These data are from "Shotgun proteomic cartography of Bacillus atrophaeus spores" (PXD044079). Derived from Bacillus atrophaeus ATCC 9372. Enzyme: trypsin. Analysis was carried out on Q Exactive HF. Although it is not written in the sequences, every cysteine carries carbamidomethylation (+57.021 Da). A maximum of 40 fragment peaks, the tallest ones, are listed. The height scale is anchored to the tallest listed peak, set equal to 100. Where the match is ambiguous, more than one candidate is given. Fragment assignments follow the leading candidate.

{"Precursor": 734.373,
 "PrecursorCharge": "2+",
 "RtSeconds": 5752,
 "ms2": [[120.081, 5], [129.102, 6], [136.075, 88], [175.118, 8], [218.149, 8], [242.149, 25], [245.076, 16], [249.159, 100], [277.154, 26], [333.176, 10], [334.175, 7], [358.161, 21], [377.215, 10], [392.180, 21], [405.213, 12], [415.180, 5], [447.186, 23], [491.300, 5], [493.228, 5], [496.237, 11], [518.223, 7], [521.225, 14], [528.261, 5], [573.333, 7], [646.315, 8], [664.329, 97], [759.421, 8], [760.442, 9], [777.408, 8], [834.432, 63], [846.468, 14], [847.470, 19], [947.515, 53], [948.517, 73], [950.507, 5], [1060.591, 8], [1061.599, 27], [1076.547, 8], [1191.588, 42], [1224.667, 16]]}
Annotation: 218.149 is y2 +AK, 333.176 is y3 +D, 496.237 is y4 +Y, 664.329 is y6 +PA, 777.408 is y7 +L, 834.432 is y8 +G, 947.515 is y9 +L, 1076.547 is y10 +E, 1191.588 is y11 +D, 277.154 is b2 +YI, 392.180 is b3 +D, 521.225 is b4 +E, 129.102 is y1-H2O, 646.315 is y6-H2O, 249.159 is a2, 493.228 is a4, 245.076 is int. DE, 358.161 is int. IDE, 415.180 is int. DELG, 447.186 is int. PAYD, 518.223 is int. PAYDA, 136.075 is immonium Y
Best match: YIDELGLPAYDAK (prob. 99%)
Modifications: none
Chemical formula: C68H102N14O22
Intensity explained: 71%
Protein: Aspartyl/glutamyl-tRNA(Asn/Gln) amidotransferase subunit B (gatB, A0ABM5LTF7)
Measured neutral mass: 1466.731 Da
Order not fixed by the main ion series: Y1-I2, P8-A9, A12-K13
Apparently also in the isolation window: AGIYITSSVAEVVR (2+), giving 175.118 is y1, 242.149 is b3, 405.213 is b4, 573.333 is y5, 846.468 is y8, 1060.591 is y10